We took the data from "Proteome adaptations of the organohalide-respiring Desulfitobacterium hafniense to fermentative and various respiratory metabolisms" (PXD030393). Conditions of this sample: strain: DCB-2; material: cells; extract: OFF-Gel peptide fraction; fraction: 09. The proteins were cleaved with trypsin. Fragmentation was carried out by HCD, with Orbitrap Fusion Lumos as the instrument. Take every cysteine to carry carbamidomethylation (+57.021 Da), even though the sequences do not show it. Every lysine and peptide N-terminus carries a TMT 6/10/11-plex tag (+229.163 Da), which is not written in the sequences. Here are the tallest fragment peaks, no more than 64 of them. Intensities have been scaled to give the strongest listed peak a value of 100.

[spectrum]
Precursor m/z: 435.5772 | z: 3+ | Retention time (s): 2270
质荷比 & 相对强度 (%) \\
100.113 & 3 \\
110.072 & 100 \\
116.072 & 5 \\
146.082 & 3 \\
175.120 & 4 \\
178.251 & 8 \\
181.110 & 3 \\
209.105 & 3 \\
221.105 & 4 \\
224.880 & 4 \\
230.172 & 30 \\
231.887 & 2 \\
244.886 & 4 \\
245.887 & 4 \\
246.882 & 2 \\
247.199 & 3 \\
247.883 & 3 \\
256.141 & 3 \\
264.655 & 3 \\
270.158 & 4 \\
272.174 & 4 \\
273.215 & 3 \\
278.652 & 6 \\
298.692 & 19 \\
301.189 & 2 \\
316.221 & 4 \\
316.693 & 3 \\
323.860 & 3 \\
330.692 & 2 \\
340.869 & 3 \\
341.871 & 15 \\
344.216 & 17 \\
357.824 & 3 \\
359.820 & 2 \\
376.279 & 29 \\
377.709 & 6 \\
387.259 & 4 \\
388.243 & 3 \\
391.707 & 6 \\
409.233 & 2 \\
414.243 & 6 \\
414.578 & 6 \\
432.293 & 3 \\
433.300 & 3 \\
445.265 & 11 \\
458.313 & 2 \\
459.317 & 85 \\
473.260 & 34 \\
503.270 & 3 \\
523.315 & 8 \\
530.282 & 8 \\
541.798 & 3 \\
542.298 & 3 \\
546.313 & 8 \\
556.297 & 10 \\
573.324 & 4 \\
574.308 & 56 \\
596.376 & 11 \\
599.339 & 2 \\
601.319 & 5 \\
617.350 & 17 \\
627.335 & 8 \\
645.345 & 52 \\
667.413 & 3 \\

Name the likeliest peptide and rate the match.
1. NETAHM[Oxidation]K	near certain

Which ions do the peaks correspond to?
110.072 -> Imm-H, 181.110 -> internal AH-CO, 209.105 -> internal AH, 230.172 -> intact tag, 298.692 -> y3-CH4SO²⁺, 316.221 -> a1, 330.692 -> y3²⁺, 344.216 -> b1, 376.279 -> y1, 391.707 -> b5²⁺, 414.243 -> precursor-CH4SO³⁺, 414.578 -> precursor-CH4SO³⁺+i, 445.265 -> a2, 459.317 -> y2-CH4SO, 473.260 -> b2, 523.315 -> y2, 546.313 -> a3, 556.297 -> b3-H2O, 574.308 -> b3, 596.376 -> y3-CH4SO, 617.350 -> a4, 627.335 -> b4-H2O, 645.345 -> b4, 667.413 -> y4-CH4SO

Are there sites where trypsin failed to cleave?
Zero missed sites.

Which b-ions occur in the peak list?
b1, b2, b3, b4 and b5.

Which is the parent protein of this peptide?
histidine kinase (Dhaf_2230, B8FSQ2), residues 312 to 318.

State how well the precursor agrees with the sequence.
Since the calculated m/z is 435.5726, the error works out to +10.5 ppm.